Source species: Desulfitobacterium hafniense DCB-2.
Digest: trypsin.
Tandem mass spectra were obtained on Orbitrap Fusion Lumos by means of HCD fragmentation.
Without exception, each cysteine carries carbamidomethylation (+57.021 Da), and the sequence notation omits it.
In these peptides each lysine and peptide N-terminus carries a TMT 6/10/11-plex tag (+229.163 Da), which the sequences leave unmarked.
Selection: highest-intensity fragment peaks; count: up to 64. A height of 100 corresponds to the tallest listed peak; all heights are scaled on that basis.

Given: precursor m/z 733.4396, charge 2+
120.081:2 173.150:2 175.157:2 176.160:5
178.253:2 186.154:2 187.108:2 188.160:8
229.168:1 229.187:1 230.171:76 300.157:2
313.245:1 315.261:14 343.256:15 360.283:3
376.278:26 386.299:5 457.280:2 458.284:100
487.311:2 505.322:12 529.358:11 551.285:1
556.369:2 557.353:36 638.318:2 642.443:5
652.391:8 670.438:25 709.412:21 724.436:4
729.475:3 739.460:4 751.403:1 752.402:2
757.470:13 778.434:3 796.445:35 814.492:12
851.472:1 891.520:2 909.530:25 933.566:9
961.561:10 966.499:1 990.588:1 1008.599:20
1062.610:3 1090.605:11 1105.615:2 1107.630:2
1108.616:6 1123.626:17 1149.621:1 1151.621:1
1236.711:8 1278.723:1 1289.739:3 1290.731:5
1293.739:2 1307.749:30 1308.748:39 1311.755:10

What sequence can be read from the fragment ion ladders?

Charge 2+ and m/z 733.4396 put the neutral mass of the precursor at 1464.865 Da.

y ladder (C-terminus first), start = water + proton (19.018):
y1 376.278: +357.260 = K(+229.16)
y2 505.322: +129.044 = E
y3 652.391: +147.069 = F
y4 709.412: +57.021 = G
y5 796.445: +87.033 = S
y6 909.530: +113.085 = L/I
y7 1008.599: +99.069 = V
y8 1123.626: +115.027 = D
Beyond the last y ion, up to the whole peptide (MH+): 342.25 = L/I with the terminal +229.16

b ladder as read from the N-terminus, with a proton (1.007) as the base:
b1 343.256: +342.249 = L/I with the terminal +229.16
b2 458.284: +115.028 = D
b3 557.353: +99.069 = V
b4 670.438: +113.085 = L/I
b5 757.470: +87.032 = S
b6 814.492: +57.022 = G
b7 961.561: +147.069 = F
b8 1090.605: +129.044 = E
(MH+ - H2O) less the final b ion: 357.26 = K(+229.16)

Sequence matched: LDVLSGFEK (theoretical mass 1464.859 Da). Telling L from I takes more than these masses.

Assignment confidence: firm, 99%
Peak labels: 120.081 [immonium F] | 230.171 [cleaved tag] | 315.261 [a1] | 343.256 [b1] | 376.278 [y1] | 458.284 [b2] | 487.311 [y2-H2O] | 505.322 [y2] | 529.358 [a3] | 557.353 [b3] | 642.443 [a4] | 652.391 [y3] | 670.438 [b4] | 709.412 [y4] | 724.436 [precursor-H2O++] | 729.475 [a5] | 739.460 [b5-H2O] | 757.470 [b5] | 778.434 [y5-H2O] | 796.445 [y5] | 814.492 [b6] | 891.520 [y6-H2O] | 909.530 [y6] | 933.566 [a7] | 961.561 [b7] | 990.588 [y7-H2O] | 1008.599 [y7] | 1062.610 [a8] | 1090.605 [b8] | 1105.615 [y8-H2O] | 1123.626 [y8]